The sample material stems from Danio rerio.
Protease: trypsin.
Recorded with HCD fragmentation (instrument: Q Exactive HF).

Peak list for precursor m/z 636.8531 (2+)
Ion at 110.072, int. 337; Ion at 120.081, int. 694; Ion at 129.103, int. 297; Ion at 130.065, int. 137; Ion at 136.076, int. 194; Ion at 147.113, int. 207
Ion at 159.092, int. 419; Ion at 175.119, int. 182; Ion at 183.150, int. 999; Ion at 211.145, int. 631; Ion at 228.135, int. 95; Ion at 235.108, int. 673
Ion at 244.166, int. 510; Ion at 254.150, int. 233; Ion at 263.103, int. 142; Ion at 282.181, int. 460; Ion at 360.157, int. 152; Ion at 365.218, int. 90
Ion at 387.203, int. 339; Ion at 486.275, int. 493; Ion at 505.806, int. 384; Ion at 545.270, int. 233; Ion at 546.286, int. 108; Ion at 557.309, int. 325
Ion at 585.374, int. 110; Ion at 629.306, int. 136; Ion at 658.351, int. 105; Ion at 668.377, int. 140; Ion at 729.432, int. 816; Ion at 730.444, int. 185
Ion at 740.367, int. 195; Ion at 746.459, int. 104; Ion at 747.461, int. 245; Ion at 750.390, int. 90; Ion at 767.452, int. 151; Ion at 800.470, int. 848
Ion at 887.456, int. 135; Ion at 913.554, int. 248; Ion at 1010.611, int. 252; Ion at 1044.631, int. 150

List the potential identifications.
{"DFPIAPAFAVPK": "confident"}

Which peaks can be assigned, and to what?
- internal-PI-28, 183.150
- y8, 800.470
- y7, 729.432
- F immonium, 120.081
- a2, 235.108
- internal-PI, 211.145
- y2, 244.166
- internal-PAFAV, 486.275
- internal-PIA, 282.181
- y10^2+, 505.806
- internal-APAF, 387.203
- y1-18, 129.103
- y10, 1010.611
- y9, 913.554
- y1, 147.113
- b3, 360.157
- b2, 263.103
- y7^2+, 365.218

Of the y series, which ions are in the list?
y1, y2, y7, y8, y9 and y10.

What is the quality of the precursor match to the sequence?
The calculated m/z equals 636.8530; accordingly, the error equals +0.2 ppm.